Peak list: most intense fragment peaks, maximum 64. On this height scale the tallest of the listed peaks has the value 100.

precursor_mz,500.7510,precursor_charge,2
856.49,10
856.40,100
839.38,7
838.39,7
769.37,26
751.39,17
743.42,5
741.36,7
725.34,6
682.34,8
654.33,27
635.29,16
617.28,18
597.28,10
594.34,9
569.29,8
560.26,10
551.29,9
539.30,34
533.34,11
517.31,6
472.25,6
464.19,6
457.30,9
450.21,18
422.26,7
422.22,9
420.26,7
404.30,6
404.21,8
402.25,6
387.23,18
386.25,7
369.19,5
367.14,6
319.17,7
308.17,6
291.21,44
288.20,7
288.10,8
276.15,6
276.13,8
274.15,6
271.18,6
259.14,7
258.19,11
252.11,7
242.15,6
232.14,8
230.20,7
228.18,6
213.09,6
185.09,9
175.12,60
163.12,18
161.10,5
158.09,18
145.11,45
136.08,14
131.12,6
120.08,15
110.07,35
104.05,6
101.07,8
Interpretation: [+144.1021]-SSMFQTR (very high)
Modified residues: an iTRAQ 4-plex tag on the N-terminus
Error: -5.5 ppm
Share of listed intensity explained: 32%
Bond coverage: 6 of 6
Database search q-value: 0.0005
Organism: Mus musculus
Order taken from the database: none
What each peak is: {"175.12": "y1 +R", "551.29": "y4 +FQT", "276.15": "y4(2+)", "682.34": "y5 +M", "769.37": "y6 +S", "232.14": "b1 +[+144.1021]-S", "319.17": "b2 +S", "450.21": "b3 +M", "597.28": "b4 +F", "725.34": "b5 +Q", "158.09": "y1-NH3", "259.14": "y2-NH3", "422.22": "a3", "569.29": "a4", "101.07": "immonium Q", "104.05": "immonium M", "120.08": "immonium F", "145.11": "whole tag"}

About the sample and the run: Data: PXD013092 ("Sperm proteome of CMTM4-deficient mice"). Organism of origin: Mus musculus. Sample details: material: sperm; itraq mix: Cmtm4 knockout and wild type. Digestion enzyme: trypsin. Instrument = Q Exactive.